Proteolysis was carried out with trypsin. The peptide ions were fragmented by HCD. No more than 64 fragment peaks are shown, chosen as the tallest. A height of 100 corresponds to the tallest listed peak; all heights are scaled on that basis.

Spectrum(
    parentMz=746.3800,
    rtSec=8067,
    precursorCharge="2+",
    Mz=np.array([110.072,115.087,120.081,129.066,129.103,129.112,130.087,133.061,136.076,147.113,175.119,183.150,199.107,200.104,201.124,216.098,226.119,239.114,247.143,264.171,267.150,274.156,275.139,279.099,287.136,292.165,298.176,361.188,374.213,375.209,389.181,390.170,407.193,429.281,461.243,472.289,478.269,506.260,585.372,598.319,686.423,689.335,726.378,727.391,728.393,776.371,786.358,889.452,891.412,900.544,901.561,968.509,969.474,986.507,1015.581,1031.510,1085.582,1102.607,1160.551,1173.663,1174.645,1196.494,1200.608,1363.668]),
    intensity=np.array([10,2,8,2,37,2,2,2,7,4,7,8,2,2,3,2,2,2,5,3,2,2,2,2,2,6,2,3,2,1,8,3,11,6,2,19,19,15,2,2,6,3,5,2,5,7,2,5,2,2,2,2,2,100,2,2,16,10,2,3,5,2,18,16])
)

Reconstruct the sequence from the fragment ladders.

Precursor m/z = 746.3800, charge = 2+, neutral mass = 1490.745 Da.

y series, C-terminal residue first, counted from water plus a proton (19.018):
y1 175.119: +156.101 = R
y3 374.213: +199.094 = possibly A + Q
y5 689.335: +315.122 = possibly E + W
y6 776.371: +87.036 = S
y7 889.452: +113.081 = L/I
y8 986.507: +97.055 = P
y9 1085.582: +99.075 = V
y10 1200.608: +115.026 = D
y11 1363.668: +163.060 = Y
The gap from the last y ion to the whole peptide (MH+) is 128.08, which corresponds to K

From a start of one proton (1.007), the b ions read from the N-terminal end:
b2 292.165: +291.158 = possibly K + Y
b3 407.193: +115.028 = D
b4 506.260: +99.067 = V

That gives KYDVPLS{315.122}{199.094}R; these steps do not settle the rest. Leu and Ile weigh the same, so both are written L.

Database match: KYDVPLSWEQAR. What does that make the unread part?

WE accounts for the 315.122 gap (calc. 315.122).
QA accounts for the 199.094 gap (calc. 199.096).
Its calculated mass is 1490.752 Da, and the precursor gives 1490.745.

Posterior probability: 90%
Ion assignments: 175.119 [y1] | 374.213 [y3] | 689.335 [y5] | 776.371 [y6] | 889.452 [y7] | 986.507 [y8] | 1085.582 [y9] | 1200.608 [y10] | 1363.668 [y11] | 292.165 [b2] | 407.193 [b3] | 506.260 [b4] | 968.509 [y8-H2O] | 969.474 [y8-NH3] | 274.156 [b2-H2O] | 275.139 [b2-NH3] | 389.181 [b3-H2O] | 390.170 [b3-NH3] | 264.171 [a2] | 478.269 [a4] | 200.104 [int QA] | 201.124 [int LS] | 279.099 [int YD] | 298.176 [int PLS] | 136.076 [Y immonium]